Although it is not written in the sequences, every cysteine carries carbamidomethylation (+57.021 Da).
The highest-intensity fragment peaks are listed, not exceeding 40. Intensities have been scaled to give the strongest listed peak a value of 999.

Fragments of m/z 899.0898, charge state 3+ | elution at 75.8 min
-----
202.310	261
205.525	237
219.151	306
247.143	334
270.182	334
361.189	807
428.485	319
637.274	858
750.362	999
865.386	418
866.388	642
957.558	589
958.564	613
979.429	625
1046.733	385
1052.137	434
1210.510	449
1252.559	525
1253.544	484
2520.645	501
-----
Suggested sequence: FVNLFISGYEATTSWNDLTSNCR
Match confidence: high, 90%
Lower-ranked matches: none
Modified residues: only the fixed ones
Bonds covered: 7 of 22
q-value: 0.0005
Protein: Possible lysine-specific histone demethylase 1-like (LOC113514762, A0ABM3MBA7)
Taxon: Galleria mellonella
Precursor neutral mass: 2694.248 Da
Residues whose order the peaks leave open: F1-V2, L4-T13, S14-W15, T19-R23
Fragment assignments: 219.15 a2, 247.14 b2, 361.19 b3, 637.27 y5, 750.36 y6, 865.39 y7, 979.43 y8, 1252.56 y10

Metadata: The sample originates from Galleria mellonella. Recorded for this sample: material: saliva; time: larva; medium: beeswax. Enzyme: trypsin. Analysis was carried out on Q Exactive HF.